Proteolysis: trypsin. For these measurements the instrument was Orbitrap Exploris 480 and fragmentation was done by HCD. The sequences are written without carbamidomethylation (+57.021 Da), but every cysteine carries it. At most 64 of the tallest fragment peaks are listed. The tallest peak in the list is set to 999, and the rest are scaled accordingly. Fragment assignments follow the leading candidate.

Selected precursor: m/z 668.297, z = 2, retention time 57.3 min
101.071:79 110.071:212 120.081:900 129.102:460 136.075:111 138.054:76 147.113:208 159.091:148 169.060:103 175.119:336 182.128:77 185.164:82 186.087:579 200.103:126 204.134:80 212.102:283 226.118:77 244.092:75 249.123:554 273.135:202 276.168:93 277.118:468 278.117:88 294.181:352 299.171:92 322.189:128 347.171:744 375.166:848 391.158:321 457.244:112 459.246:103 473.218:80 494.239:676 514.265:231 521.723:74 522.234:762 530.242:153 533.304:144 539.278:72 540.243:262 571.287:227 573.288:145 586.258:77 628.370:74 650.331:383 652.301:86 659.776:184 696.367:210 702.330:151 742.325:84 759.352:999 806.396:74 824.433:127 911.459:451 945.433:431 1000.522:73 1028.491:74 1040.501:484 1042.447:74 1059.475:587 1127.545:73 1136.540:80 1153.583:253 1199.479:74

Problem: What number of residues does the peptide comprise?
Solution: The peptide is 10 residues long.

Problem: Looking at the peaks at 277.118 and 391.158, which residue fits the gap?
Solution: Here the gap is 114.040, a match for asparagine (N) with its residue mass of 114.043.

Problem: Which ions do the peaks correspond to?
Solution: 175.119 y1 +R, 322.189 y2 +F, 459.246 y3 +H, 573.288 y4 +N, 702.330 y5 +E, 759.352 y6 +G, 945.433 y7 +W, 473.218 y7^2+, 1059.475 y8 +N, 530.242 y8^2+, 277.118 b2 +FE, 391.158 b3 +N, 742.325 y6-NH3, 1042.447 y8-NH3, 521.723 y8-NH3^2+, 249.123 a2, 110.071 imm(H), 120.081 imm(F), 159.091 imm(W)

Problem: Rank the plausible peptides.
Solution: FENWGENHFR
ID confidence: 99%